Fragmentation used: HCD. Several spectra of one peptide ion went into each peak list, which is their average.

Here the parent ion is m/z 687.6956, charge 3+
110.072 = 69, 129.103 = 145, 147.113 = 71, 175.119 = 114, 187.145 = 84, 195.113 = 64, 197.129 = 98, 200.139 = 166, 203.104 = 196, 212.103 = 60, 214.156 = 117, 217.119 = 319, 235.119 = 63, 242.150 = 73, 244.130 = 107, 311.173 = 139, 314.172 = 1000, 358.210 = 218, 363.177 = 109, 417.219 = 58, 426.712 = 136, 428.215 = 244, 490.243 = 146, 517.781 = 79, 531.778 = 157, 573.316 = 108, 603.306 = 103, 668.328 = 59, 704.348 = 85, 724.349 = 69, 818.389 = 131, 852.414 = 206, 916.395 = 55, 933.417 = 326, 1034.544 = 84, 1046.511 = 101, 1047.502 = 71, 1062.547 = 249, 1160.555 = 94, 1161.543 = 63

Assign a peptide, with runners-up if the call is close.
1. KTLTDKLTNIDNTWNQR [near certain, 99%]

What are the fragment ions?
mz,ion
175.119,y1
417.219,y3
603.306,y4
704.348,y5
818.389,y6
916.395,y7-NH3
933.417,y7
1046.511,y8
1047.502,y8 13C
1160.555,y9
1161.543,y9 13C

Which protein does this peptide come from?
Uncharacterized protein YgiM (ygiM, P0ADT8), residues 103 to 119.